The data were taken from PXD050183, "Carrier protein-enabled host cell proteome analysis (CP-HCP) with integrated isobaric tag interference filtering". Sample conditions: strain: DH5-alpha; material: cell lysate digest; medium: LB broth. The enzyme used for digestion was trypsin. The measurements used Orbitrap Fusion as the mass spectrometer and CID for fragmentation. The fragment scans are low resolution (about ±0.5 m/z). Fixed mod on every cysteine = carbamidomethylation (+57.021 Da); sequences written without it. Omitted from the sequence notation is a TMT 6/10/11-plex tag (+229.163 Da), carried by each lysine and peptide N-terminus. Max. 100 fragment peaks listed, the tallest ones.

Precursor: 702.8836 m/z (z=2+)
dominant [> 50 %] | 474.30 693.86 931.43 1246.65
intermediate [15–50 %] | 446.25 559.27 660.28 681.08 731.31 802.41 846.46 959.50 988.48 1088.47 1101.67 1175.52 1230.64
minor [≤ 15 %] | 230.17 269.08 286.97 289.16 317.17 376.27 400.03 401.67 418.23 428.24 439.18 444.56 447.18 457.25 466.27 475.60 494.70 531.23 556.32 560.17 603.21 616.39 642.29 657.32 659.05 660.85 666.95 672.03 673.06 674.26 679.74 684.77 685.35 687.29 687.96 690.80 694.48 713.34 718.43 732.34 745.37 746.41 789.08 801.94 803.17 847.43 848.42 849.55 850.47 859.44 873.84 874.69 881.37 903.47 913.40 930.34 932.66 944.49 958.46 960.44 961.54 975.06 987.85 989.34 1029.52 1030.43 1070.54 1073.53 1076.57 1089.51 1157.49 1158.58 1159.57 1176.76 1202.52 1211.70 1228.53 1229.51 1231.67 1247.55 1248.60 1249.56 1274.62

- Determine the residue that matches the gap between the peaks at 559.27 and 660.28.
  The spacing of 101.01 matches threonine (T), whose residue mass is 101.05.

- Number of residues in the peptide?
  11 residues.

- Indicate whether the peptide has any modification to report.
  No, none.

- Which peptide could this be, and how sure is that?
  SELTAAEGLER
Conf.: 99%

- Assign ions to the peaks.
  289.16 → a1
317.17 → b1
418.23 → a2
428.24 → b2-H2O
446.25 → b2
447.18 → b2 M+1
457.25 → y4-NH3
474.30 → y4
531.23 → a3
559.27 → b3
560.17 → b3 M+1
603.21 → y5
642.29 → b4-H2O
657.32 → y6-NH3
660.28 → b4
674.26 → y6
693.86 → precursor-H2O++
713.34 → b5-H2O
731.31 → b5
732.34 → b5 M+1
745.37 → y7
746.41 → y7 M+1
802.41 → b6
846.46 → y8
847.43 → y8 M+1
903.47 → a7
913.40 → b7-H2O
931.43 → b7
959.50 → y9
960.44 → y9 M+1
988.48 → b8
989.34 → b8 M+1
1070.54 → y10-H2O
1073.53 → a9
1088.47 → y10
1089.51 → y10 M+1
1101.67 → b9
1230.64 → b10
1231.67 → b10 M+1

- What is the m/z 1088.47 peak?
  m/z 1088.47 is y10: the last 10 residues (ELTAAEGLER), charge 1+.

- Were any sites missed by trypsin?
  None.

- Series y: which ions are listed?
  y4, y5, y6, y7, y8, y9 and y10.